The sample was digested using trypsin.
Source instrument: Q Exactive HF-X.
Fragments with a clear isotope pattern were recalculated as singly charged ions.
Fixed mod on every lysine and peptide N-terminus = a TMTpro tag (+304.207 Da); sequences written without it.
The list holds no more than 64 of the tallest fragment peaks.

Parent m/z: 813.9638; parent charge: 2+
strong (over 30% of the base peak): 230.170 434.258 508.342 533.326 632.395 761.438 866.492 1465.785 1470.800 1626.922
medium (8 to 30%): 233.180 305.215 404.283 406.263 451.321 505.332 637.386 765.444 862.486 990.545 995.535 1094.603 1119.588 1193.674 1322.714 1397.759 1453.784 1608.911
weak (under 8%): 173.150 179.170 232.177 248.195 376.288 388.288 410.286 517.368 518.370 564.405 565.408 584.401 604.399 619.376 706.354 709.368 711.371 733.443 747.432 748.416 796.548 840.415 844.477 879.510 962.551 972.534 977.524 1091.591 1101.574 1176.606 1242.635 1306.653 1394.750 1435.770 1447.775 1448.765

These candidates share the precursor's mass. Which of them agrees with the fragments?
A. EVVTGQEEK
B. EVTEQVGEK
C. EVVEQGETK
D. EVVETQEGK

The answer is D, EVVETQEGK. b and y ions matched in the spectrum: 9 for A, 8 for B, 10 for C and 16 for D.

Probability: 99%
Interpreted peaks: whole tag 305.215 | a1 406.263 | b1 434.258 | y1 451.321 | a2 505.332 | y2 508.342 | b2 533.326 | a3 604.399 | y3-H2O 619.376 | b3 632.395 | y3 637.386 | a4 733.443 | y4-H2O 747.432 | y4-NH3 748.416 | b4 761.438 | y4 765.444 | b5-H2O 844.477 | b5 862.486 | y5 866.492 | a6 962.551 | b6-H2O 972.534 | y6-H2O 977.524 | b6 990.545 | y6 995.535 | a7 1091.591 | y7 1094.603 | b7-H2O 1101.574 | b7 1119.588 | b8 1176.606 | y8 1193.674 | precursor 1626.922